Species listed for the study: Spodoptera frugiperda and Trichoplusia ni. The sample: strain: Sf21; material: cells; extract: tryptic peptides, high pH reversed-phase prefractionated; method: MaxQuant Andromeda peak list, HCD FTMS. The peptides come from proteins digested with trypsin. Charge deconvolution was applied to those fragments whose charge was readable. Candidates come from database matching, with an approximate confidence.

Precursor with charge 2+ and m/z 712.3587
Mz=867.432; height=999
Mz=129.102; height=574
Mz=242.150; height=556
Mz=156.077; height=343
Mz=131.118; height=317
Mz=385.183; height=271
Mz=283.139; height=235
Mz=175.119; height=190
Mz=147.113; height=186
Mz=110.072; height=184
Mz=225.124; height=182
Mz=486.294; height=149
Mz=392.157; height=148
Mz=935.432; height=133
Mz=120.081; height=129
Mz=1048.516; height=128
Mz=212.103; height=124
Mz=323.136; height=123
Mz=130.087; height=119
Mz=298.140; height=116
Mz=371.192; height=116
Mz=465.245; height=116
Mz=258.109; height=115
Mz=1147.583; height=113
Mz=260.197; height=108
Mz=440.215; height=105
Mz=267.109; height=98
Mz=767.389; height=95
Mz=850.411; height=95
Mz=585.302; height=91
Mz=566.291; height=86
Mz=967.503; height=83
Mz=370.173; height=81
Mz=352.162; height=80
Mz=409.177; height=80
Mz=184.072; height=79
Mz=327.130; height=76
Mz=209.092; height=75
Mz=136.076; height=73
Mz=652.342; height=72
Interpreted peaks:
110.072 → immonium H
156.077 → y1
212.103 → int PN
225.124 → b2-NH3
242.150 → b2
258.109 → int QE
267.109 → y2-NH3
283.139 → int PNA
370.173 → int PNAS
371.192 → b3
385.183 → y3
440.215 → b4-H2O
585.302 → y5
850.411 → y8-NH3
867.432 → y8
Shortlist:
1. LQESVPNASITQH (90%)
Modified residues: none | Molecular formula: C60H98N18O22 | Calculated monoisotopic mass: 1422.7103 Da | Matched intensity: 51% | Backbone bonds with an ion: 6 of 12 | Precursor neutral mass: 1422.703 Da | Cleavage: one end was not made by the enzyme | Order not fixed by the main ion series: L1-Q2, S4-V5, P6-A8, S9-I10, T11-Q12